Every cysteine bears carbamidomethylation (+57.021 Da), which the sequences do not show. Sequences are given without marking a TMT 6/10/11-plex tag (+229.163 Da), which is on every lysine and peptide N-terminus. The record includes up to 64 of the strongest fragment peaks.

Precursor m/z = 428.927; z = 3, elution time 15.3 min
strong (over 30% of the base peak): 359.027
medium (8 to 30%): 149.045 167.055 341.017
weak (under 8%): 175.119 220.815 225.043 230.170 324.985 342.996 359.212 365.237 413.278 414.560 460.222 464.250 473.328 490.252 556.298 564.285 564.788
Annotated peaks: 473.328 is y(2) +PK, 413.278 is y(5)++ +VPR, 460.222 is b(2) +DD, 230.170 is tag ion
Proposed sequence: DDVPRPK (0.25) or something else (0.75)
Neutral mass: 1283.759 Da

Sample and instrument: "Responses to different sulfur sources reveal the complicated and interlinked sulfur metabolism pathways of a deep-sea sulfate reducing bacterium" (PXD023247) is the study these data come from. Biological source: Oceanidesulfovibrio marinus. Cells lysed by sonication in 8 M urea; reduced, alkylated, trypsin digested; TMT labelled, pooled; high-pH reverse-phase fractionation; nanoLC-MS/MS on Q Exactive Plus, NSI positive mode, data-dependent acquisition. Sample conditions: run type: fraction series; strain: CS1; material: cells. Cleaved with trypsin. Run on Q Exactive Plus, fragmented with HCD.